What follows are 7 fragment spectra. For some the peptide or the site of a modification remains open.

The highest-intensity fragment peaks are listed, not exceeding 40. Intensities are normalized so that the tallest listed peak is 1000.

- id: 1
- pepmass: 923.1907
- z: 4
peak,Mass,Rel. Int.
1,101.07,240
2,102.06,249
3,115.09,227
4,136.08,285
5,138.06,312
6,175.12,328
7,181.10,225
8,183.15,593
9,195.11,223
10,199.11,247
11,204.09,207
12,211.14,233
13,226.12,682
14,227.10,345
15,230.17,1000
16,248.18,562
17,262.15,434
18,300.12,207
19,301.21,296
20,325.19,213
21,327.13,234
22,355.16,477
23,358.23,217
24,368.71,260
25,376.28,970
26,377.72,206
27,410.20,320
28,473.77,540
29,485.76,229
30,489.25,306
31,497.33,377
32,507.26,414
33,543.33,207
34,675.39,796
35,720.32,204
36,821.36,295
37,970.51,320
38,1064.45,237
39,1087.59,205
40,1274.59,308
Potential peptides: no reliable match

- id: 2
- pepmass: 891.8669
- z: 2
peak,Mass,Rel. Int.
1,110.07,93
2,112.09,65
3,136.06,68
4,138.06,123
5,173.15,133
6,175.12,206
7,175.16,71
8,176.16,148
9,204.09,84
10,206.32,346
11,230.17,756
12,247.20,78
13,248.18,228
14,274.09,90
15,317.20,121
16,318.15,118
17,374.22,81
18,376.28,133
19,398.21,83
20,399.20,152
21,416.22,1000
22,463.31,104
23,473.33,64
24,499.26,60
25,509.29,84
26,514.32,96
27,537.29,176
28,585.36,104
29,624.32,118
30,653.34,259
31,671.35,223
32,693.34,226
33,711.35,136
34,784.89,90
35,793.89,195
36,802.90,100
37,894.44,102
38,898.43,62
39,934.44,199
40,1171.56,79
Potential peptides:
- (+229.16)-SGYSSPGS(+79.97)PGT(+79.97)PGSR - 85%
- (+229.16)-SGYSS(+79.97)PGSPGT(+79.97)PGSR - 10%
The site of the modification is ambiguous.
Peak annotations, taking the likeliest candidate: 175.12 is y1, 416.22 is y4, 317.20 is b1, 374.22 is b2, 537.29 is b3, 624.32 is b4, 711.35 is b5, 398.21 is y4-H2O, 399.20 is y4-NH3, 499.26 is y5-H3PO4, 653.34 is y7-H3PO4, 693.34 is b5-H2O, 934.44 is b8-H3PO4, 509.29 is a3, 112.09 is imm. R-NH3, 230.17 is whole tag

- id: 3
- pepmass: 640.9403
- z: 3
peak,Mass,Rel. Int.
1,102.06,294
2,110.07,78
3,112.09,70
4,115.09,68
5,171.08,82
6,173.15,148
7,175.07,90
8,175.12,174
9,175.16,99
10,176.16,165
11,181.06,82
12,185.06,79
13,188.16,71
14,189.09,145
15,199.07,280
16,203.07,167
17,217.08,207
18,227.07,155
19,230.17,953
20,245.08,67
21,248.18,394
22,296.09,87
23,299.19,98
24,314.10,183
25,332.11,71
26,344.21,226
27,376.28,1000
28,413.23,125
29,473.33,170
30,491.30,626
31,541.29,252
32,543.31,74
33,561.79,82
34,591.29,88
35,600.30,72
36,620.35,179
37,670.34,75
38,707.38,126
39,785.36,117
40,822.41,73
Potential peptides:
- (+229.16)-NS(+79.97)QEDSEDSEDK(+229.16) - 99%
Peak annotations: 376.28 is y1, 491.30 is y2, 620.35 is y3, 707.38 is y4, 822.41 is y5, 344.21 is b1, 413.23 is b2-H3PO4, 541.29 is b3-H3PO4, 670.34 is b4-H3PO4, 785.36 is b5-H3PO4, 314.10 is internal EDS-H2O, 332.11 is internal EDS, 102.06 is imm. E, 230.17 is whole tag

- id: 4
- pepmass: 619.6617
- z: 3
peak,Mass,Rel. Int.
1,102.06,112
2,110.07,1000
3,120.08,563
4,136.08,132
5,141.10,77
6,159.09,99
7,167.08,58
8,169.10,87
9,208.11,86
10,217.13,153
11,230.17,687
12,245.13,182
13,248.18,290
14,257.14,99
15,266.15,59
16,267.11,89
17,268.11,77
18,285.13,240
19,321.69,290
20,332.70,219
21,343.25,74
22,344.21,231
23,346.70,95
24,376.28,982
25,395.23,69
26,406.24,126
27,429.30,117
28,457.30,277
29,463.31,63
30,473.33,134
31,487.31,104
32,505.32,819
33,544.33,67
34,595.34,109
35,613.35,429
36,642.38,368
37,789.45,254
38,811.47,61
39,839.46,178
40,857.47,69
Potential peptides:
- (+229.16)-NLSS(+79.97)PFIFHEK(+229.16) - 95%
Peak annotations: 376.28 is y1, 505.32 is y2, 642.38 is y3, 321.69 is y3^2, 789.45 is y4, 395.23 is y4^2, 344.21 is b1, 457.30 is b2, 544.33 is b3, 487.31 is y2-H2O, 613.35 is b4-H3PO4, 857.47 is b6-H3PO4, 429.30 is a2, 217.13 is internal PF-CO, 245.13 is internal PF, 257.14 is internal FH-CO, 267.11 is internal HE, 285.13 is internal FH, 102.06 is imm. E, 110.07 is imm. H, 120.08 is imm. F, 230.17 is whole tag

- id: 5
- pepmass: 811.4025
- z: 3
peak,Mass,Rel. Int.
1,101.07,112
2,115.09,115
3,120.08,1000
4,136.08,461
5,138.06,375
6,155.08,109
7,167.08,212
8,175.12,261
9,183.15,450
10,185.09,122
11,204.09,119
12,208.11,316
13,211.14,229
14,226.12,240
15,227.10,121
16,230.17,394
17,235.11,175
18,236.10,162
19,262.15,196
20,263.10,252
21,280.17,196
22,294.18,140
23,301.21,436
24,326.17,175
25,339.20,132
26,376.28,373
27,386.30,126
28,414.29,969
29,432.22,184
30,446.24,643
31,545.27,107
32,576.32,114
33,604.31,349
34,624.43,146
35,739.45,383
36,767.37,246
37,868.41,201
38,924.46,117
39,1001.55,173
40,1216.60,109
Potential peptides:
- (+229.16)-AIPLDFDVSS(+79.97)PLTYGTPSSR - 75%
- (+229.16)-AIPLDFDVS(+79.97)SPLTYGTPSSR - 25%
The site of the modification is ambiguous.
Peak annotations, taking the likeliest candidate: 175.12 is y1, 262.15 is y2, 446.24 is y4, 604.31 is y6, 767.37 is y7, 868.41 is y8, 301.21 is b1, 414.29 is b2, 624.43 is b4, 739.45 is b5, 1001.55 is b7, 386.30 is a2, 1216.60 is p^2, 167.08 is internal PS-H2O, 183.15 is internal IP-CO, 185.09 is internal PS, 211.14 is internal IP, 235.11 is internal DF-CO, 263.10 is internal DF, 326.17 is internal PLD, 120.08 is imm. F, 136.08 is imm. Y, 230.17 is whole tag

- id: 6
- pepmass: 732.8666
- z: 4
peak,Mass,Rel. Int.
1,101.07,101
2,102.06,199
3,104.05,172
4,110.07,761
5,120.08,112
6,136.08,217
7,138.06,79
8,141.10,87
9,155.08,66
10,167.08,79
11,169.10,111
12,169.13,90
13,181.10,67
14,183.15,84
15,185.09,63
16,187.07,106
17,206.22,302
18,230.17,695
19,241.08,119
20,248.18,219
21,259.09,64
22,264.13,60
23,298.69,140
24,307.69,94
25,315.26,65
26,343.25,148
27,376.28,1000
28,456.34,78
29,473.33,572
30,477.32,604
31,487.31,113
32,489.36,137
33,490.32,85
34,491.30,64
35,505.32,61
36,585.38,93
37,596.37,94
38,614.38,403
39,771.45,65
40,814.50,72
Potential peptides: unidentified

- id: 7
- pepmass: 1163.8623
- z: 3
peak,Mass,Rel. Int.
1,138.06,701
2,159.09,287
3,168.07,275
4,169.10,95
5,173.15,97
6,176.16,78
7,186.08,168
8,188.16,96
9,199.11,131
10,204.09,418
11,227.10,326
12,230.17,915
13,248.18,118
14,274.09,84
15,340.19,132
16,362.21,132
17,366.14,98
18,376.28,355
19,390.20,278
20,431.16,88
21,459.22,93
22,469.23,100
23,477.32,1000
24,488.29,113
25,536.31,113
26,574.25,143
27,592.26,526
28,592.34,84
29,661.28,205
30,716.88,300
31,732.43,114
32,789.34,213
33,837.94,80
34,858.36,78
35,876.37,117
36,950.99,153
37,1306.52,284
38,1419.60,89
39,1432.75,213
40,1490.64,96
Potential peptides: unidentified

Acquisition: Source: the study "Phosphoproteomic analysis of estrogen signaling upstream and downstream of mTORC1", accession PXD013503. Source organism: Homo sapiens. Data were collected on Q Exactive.